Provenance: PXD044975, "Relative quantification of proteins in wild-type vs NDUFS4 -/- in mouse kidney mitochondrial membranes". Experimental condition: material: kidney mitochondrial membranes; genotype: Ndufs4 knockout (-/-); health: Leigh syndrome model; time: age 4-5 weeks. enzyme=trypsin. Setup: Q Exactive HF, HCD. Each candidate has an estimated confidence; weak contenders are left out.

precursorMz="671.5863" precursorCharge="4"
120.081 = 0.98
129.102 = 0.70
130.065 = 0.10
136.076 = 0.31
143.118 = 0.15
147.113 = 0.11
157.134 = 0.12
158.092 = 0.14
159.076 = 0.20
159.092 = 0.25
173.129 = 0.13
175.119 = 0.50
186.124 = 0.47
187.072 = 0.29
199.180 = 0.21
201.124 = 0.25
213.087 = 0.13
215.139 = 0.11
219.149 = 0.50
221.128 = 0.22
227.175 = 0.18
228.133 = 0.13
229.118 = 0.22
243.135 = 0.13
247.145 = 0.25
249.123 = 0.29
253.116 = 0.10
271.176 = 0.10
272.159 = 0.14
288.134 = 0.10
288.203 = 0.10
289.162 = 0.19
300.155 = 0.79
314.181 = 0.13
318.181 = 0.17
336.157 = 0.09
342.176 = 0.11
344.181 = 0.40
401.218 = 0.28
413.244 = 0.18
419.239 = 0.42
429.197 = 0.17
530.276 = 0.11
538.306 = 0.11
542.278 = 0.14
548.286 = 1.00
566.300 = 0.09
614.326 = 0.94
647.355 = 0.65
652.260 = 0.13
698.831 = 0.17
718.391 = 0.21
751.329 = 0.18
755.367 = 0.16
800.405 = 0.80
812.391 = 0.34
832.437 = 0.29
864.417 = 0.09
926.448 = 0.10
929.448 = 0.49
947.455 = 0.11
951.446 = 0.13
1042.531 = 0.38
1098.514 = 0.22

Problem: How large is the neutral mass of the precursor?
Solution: Take the m/z, subtract 1.00728, multiply what remains by 4, and you get 2682.316 Da.

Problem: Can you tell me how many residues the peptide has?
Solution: Its length is 25 residues.

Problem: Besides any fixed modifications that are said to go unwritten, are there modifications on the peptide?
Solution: No.

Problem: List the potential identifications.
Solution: AGGKPMEISGTHTEINLDNAVEMIR 99%

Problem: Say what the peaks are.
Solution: 158.092 -> a3; 175.119 -> y1; 271.176 -> y2-NH3; 288.203 -> y2; 300.155 -> int(AVE); 314.181 -> b4; 336.157 -> b7++; 344.181 -> int(TEI); 419.239 -> y3; 530.276 -> y4-H2O; 542.278 -> b6; 548.286 -> y4; 647.355 -> y5; 698.831 -> b14++; 718.391 -> y6; 755.367 -> b15++; 812.391 -> b16++; 832.437 -> y7; 926.448 -> b18++; 929.448 -> y8-H2O; 947.455 -> y8; 1042.531 -> y9-H2O

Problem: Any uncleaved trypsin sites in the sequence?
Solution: Zero missed sites.

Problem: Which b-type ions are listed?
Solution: b4, b6, b7, b14, b15, b16 and b18.